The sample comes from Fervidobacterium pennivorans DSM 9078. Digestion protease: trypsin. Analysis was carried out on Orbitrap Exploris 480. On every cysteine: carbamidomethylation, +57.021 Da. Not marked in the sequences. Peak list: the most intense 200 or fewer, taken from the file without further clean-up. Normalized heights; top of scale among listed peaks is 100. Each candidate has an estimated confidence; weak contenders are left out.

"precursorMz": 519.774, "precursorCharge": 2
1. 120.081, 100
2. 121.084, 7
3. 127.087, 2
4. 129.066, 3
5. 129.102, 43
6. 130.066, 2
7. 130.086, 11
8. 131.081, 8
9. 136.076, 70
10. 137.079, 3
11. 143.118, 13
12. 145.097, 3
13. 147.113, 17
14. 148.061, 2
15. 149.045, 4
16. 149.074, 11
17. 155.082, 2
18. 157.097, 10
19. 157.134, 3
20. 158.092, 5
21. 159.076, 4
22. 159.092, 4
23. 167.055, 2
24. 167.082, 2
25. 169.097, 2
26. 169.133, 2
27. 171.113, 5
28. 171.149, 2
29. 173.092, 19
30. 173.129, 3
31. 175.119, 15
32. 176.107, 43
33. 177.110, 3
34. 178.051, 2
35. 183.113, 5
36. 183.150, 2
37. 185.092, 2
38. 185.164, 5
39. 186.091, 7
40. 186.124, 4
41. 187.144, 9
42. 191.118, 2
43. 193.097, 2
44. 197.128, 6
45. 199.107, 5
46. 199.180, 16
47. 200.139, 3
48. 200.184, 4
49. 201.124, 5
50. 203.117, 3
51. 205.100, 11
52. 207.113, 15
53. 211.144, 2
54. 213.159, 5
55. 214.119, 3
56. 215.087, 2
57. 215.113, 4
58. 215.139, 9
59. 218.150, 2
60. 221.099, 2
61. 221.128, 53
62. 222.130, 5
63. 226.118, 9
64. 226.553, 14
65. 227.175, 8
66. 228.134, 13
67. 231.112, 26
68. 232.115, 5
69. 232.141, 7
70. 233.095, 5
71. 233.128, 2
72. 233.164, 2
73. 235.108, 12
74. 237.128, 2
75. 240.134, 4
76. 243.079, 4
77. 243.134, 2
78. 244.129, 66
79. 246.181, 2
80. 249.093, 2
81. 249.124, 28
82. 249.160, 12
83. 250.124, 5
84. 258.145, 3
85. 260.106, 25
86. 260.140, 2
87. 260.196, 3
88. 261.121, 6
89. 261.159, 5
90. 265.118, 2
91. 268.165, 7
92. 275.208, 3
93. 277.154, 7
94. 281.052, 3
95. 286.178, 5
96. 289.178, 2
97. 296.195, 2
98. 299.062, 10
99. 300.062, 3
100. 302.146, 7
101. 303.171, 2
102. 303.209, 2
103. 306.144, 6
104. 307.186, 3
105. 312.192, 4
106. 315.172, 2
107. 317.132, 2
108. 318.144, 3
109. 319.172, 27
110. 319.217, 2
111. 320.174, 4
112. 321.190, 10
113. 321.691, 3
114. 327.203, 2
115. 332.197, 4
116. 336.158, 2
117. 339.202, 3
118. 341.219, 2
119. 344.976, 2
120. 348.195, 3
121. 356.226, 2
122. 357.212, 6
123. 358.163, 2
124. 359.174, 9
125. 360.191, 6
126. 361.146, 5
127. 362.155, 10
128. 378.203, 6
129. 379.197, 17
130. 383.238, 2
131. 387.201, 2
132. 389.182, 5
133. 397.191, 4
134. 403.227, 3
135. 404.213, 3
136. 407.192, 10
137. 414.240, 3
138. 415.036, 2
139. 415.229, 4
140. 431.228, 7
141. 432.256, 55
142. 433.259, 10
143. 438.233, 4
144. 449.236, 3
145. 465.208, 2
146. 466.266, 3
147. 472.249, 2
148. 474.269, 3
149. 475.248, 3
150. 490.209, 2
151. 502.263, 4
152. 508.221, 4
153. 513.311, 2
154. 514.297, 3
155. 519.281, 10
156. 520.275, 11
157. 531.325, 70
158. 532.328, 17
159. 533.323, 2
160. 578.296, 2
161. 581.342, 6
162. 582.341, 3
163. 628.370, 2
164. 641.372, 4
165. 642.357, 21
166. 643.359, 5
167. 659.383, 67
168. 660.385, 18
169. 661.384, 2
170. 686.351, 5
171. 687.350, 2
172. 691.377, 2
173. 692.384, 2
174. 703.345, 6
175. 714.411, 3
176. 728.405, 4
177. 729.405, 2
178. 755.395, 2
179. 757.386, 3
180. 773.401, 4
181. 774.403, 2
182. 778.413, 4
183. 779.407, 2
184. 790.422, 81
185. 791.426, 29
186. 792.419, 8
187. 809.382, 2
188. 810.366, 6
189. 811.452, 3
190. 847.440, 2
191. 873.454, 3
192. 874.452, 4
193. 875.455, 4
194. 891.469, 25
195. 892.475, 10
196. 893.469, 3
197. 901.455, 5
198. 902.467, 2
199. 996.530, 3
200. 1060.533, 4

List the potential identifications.
FTMQVISGR
Posterior probability: 0.99
Other possibilities: n/a

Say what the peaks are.
175.12  y1
232.14  y2
319.17  y3
432.26  y4
531.33  y5
659.38  y6
790.42  y7
891.47  y8
249.12  b2
508.22  b4
158.09  y1-NH3
215.11  y2-NH3
302.15  y3-NH3
415.23  y4-NH3
513.31  y5-H2O
514.30  y5-NH3
641.37  y6-H2O
642.36  y6-NH3
321.19  y6-H2O²⁺
773.40  y7-NH3
387.20  y7-NH3²⁺
873.45  y8-H2O
874.45  y8-NH3
231.11  b2-H2O
362.16  b3-H2O
490.21  b4-H2O
703.35  b6-NH3
221.13  a2
173.13  int(IS-CO)
183.11  int(IS-H2O)
185.16  int(VI-CO)
201.12  int(IS)
205.10  int(TM-CO)
213.16  int(VI)
215.09  int(TM-H2O)
233.10  int(TM)
240.13  int(ISG-H2O)
258.15  int(ISG)
260.11  int(MQ)
341.22  int(QVI)
357.21  int(VISG)
359.17  int(MQV)
120.08  immonium F
121.08  immonium F iso1
222.13  a2 iso1
232.12  b2-H2O iso1
250.12  b2 iso1
320.17  y3 iso1
321.69  y6-H2O²⁺ iso1
433.26  y4 iso1
532.33  y5 iso1
643.36  y6-NH3 iso1
660.39  y6 iso1
661.38  y6 iso2
774.40  y7-NH3 iso1
791.43  y7 iso1
875.46  y8-NH3 iso1
892.48  y8 iso1
Probably co-isolated: AGVVGLGGAM(ox)FPTHVK, charge 3, m/z 519.61; its peaks: b2 129.07, y1 147.11, b3 228.13, y2 246.18, b4 327.20, y3 383.24, y5 581.34, y6 728.41